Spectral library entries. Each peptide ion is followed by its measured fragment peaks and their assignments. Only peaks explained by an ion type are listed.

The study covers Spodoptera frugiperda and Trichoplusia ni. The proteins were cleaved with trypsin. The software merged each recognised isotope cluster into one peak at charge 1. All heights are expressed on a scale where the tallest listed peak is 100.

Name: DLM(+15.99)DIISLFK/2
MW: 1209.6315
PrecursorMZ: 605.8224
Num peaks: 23
120.081 45 F immonium
129.102 26 y1-H2O
130.086 12 y1-NH3
147.113 24 y1
199.181 2 int. II-CO
201.124 100 a2
227.175 2 int. II
229.118 27 b2
263.070 18 int. M(+15.99)D
276.169 8 y2-H2O
294.181 28 y2
312.156 10 b3-CH4SO
342.200 3 int. DII
358.140 2 b3-H2O
376.154 18 b3
407.266 7 y3
491.182 3 b4
494.300 25 y4
573.826 2 p-CH4SO++
720.465 12 y6
835.496 14 y7
918.529 21 y8-CH4SO
982.528 2 y8
P(correct): 99%

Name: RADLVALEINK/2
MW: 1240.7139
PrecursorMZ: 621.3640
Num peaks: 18
129.102 77 y1-H2O
130.086 24 y1-NH3
147.113 40 y1
244.130 19 y2-NH3
261.156 48 y2
313.685 6 b6++
343.172 17 b3
374.240 10 y3
555.325 13 b5
626.363 38 b6
711.449 9 a7
739.446 29 b7
840.494 22 a8
851.464 7 b8-NH3
868.491 100 b8
953.573 11 a9
981.576 14 b9
1095.618 9 b10
P(correct): 99%